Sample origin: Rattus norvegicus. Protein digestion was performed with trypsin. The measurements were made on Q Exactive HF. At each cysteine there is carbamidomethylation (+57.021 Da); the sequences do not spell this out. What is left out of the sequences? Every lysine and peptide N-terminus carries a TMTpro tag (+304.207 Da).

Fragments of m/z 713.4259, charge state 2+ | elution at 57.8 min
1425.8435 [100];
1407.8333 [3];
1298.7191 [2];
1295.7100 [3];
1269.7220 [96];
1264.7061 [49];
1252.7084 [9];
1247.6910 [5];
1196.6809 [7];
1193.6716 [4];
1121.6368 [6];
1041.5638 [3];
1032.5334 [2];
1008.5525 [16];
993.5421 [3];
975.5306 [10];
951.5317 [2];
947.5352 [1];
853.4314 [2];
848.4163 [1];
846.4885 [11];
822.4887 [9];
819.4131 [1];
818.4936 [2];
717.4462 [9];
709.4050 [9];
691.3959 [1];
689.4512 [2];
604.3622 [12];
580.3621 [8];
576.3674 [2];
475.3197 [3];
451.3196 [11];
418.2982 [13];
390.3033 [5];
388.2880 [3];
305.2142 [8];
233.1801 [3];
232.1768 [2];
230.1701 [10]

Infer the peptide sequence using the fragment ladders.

Neutral mass 1424.837 Da (precursor m/z 713.4259, 2+).

y ladder from the C-terminus, baseline water + proton = 19.018:
y1 451.3196: +432.3018 = K(+304.21)
y2 580.3621: +129.0425 = E
y3 709.4050: +129.0429 = E
y4 822.4887: +113.0837 = L/I
y5 951.5317: +129.0430 = E
y6 1008.5525: +57.0208 = G
Difference between MH+ and the last y ion: 417.29 = L/I with the terminal +304.21

b series from the N-terminal end, starting value H+ (1.007):
b1 418.2982: +417.2909 = L/I with the terminal +304.21
b2 475.3197: +57.0215 = G
b3 604.3622: +129.0425 = E
b4 717.4462: +113.0840 = L/I
b5 846.4885: +129.0423 = E
b6 975.5306: +129.0421 = E
Going from the last b ion to the whole peptide (MH+ minus water): 432.30 = K(+304.21)

Peptide matched to the spectrum: LGELEEK, computed mass 1424.837 Da. The mass differences alone cannot distinguish L from I.

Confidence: almost certain, 99%
Fragment assignments: 451.3196 y1; 580.3621 y2; 709.4050 y3; 822.4887 y4; 951.5317 y5; 1008.5525 y6; 418.2982 b1; 475.3197 b2; 604.3622 b3; 717.4462 b4; 846.4885 b5; 975.5306 b6; 691.3959 y3-H2O; 390.3033 a1; 576.3674 a3; 689.4512 a4; 818.4936 a5; 947.5352 a6; 1425.8435 precursor; 305.2142 whole tag